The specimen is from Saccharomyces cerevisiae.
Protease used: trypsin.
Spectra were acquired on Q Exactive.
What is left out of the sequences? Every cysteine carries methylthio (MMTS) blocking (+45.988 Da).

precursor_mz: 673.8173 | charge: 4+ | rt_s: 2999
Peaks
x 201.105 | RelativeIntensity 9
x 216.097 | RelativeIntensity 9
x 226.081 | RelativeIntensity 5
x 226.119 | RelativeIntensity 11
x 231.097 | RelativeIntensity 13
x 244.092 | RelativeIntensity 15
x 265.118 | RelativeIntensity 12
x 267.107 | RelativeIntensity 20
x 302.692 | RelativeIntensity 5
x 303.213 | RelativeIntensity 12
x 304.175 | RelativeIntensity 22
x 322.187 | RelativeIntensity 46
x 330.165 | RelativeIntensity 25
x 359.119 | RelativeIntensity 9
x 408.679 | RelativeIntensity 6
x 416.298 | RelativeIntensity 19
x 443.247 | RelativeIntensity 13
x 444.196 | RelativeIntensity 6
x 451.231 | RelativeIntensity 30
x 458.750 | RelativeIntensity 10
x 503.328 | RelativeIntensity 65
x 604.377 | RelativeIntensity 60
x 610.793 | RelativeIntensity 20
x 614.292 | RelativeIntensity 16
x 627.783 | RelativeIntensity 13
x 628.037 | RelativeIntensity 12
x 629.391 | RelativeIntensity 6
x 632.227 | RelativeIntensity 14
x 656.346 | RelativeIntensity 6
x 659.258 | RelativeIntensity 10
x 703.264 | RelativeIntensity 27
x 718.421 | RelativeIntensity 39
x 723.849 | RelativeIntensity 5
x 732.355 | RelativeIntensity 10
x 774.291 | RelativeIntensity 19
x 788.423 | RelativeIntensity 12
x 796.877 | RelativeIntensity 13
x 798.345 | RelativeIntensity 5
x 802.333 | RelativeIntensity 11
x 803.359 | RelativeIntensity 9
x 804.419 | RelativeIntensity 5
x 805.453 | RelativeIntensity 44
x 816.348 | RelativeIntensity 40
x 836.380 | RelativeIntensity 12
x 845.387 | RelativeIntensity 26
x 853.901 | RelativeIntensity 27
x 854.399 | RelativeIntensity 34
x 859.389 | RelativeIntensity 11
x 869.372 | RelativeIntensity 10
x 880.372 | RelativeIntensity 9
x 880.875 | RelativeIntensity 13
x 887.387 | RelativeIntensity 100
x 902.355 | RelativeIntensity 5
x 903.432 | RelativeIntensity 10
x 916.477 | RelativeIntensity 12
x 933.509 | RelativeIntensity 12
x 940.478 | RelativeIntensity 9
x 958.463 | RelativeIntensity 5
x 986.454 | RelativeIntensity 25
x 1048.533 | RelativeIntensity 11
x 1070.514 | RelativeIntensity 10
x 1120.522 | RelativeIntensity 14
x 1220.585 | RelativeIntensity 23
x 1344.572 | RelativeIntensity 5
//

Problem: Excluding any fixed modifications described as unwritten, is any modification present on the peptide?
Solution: No, nothing to report.

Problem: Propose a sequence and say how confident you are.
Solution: ALHEYSDAVNEDKGDDQSNTSLKR
Posterior probability: 0.99

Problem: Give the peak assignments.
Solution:
internal QS: 216.097
internal NE-H2O: 226.081
b4++: 226.119
internal NE: 244.092
internal HE: 267.107
y5++: 302.692
y2: 303.213
b3-H2O: 304.175
b3: 322.187
internal NED: 359.119
b7++: 408.679
y3: 416.298
b8++: 444.196
b4: 451.231
y4: 503.328
y5: 604.377
y11++: 610.793
b5: 614.292
y22++++: 627.783
y22++++ iso1: 628.037
y6: 718.421
y13-NH3++: 723.849
y13++: 732.355
y7-NH3: 788.423
y14++: 796.877
b7-H2O: 798.345
y7: 805.453
b7: 816.348
y15-NH3++: 845.387
y15++: 853.901
y15++ iso1: 854.399
a8: 859.389
b8-H2O: 869.372
b16++: 880.372
b16++ iso1: 880.875
b8: 887.387
y16++: 903.432
y8-NH3: 916.477
y8: 933.509
a9: 958.463
b9: 986.454
y9: 1048.533
y11: 1220.585
b12: 1344.572